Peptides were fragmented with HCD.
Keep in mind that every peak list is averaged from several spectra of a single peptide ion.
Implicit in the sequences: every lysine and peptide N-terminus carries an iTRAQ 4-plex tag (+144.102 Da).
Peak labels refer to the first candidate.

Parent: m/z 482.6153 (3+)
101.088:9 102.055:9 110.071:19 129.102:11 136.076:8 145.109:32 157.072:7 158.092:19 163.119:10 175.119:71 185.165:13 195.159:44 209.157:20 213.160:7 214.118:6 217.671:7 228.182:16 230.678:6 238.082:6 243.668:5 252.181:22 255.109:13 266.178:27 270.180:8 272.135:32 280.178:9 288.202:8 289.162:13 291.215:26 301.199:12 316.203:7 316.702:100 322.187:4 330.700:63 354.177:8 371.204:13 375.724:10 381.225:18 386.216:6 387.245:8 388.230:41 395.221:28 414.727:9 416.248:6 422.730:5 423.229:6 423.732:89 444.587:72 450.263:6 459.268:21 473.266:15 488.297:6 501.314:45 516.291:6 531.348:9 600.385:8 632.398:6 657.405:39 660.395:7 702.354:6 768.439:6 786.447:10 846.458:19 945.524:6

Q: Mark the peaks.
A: 102.055: imm(E); 145.109: intact tag; 158.092: y1-NH3; 175.119: y1; 185.165: int(VI-CO); 209.157: b1 2+; 213.160: int(VI); 214.118: int(VN); 266.178: b2 2+; 270.180: int(GVI); 272.135: y2-NH3; 289.162: y2; 322.187: b3-NH3 2+; 330.700: b3 2+; 371.204: y3-NH3; 386.216: b4-H2O 2+; 388.230: y3; 395.221: b4 2+; 414.727: b5-H2O 2+; 423.732: b5 2+; 473.266: b6 2+; 501.314: y4; 531.348: b2; 600.385: y5; 632.398: a3; 657.405: y6; 660.395: b3; 768.439: y7-H2O; 786.447: y7; 846.458: b5; 945.524: b6

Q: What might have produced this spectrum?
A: KNEEGVIVNR - almost certain

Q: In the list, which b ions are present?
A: b1, b2, b3, b4, b5 and b6.

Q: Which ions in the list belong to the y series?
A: y1, y2, y3, y4, y5, y6 and y7.

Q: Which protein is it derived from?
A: Ferredoxin--NADP reductase, leaf isozyme 2, chloroplastic (LFNR2, Q8W493), residues 77 to 86.

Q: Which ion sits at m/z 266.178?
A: The ion at m/z 266.178 is b2 2+, corresponding to the first 2 residues (KN), charge 2+.